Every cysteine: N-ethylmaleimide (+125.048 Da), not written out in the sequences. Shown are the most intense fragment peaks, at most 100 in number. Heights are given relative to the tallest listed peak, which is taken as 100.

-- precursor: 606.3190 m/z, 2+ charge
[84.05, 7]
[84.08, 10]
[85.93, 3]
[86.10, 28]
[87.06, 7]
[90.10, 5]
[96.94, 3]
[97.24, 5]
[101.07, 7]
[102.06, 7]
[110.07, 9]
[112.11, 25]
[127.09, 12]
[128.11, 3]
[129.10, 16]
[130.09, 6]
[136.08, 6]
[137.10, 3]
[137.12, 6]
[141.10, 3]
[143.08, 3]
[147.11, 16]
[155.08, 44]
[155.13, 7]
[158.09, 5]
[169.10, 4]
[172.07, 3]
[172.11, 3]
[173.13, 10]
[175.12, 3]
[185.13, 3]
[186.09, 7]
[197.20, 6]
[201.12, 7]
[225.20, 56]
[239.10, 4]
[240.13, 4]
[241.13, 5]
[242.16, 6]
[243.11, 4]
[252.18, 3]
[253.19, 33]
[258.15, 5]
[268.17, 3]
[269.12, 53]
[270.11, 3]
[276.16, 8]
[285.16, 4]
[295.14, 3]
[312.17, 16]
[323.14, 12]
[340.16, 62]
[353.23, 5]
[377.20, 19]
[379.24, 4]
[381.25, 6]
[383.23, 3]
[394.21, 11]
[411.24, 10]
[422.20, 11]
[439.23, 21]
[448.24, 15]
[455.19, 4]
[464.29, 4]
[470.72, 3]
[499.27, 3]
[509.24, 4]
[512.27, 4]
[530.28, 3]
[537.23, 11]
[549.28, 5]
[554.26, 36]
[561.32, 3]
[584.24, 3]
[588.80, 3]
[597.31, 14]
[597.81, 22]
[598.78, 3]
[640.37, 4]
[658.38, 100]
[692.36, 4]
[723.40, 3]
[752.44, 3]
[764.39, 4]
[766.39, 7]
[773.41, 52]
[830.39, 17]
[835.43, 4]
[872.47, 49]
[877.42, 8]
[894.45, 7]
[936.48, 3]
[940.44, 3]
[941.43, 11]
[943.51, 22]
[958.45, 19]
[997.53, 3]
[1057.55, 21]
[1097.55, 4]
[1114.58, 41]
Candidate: PGNAVDPLATEK (confidence 0.99)
Modifications: none; Theoretical neutral mass: 1210.6194 Da; Error: +3.4 ppm; Matched intensity: 68%; Backbone bonds with an ion: 11 of 11; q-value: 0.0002; Observed mass: 1210.623 Da
Annotation:
84.05,Imm-E-H2O
84.08,Imm-K-NH3
86.10,Imm-L/I
87.06,Imm-N
102.06,Imm-E
127.09,a2
129.10,y1-H2O
130.09,y1-NH3
147.11,y1
155.08,b2
158.09,NA-CO internal
172.07,GN internal
185.13,LA internal
186.09,NA internal
241.13,a3
243.11,GNA internal
258.15,y2-H2O
269.12,b3
276.16,y2
285.16,NAV internal
312.17,a4
323.14,b4-NH3
340.16,b4
377.20,y3
383.23,PLAT internal
411.24,a5
422.20,b5-NH3
439.23,b5
448.24,y4
512.27,PLATE internal
537.23,b6-NH3
549.28,y11-NH3²⁺
554.26,b6
561.32,y5
597.31,precursor-H2O²⁺
597.81,precursor-NH3²⁺
640.37,y6-H2O
658.38,y6
764.39,b8
773.41,y7
835.43,b9
872.47,y8
936.48,b10
943.51,y9
1057.55,y10
1097.55,y11-NH3
1114.58,y11

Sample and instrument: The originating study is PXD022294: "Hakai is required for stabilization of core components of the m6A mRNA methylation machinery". Source organism: Drosophila melanogaster. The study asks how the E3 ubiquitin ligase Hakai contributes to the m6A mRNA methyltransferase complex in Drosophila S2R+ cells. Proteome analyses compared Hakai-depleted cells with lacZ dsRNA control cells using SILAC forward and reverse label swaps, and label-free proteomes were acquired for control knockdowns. Recorded for this sample: strain: S2R+; material: cells; silac mix: Hakai knockdown (heavy) vs lacZ control knockdown (light), forward. Digestion enzyme: trypsin. MS/MS on Q Exactive Plus, fragmentation by HCD.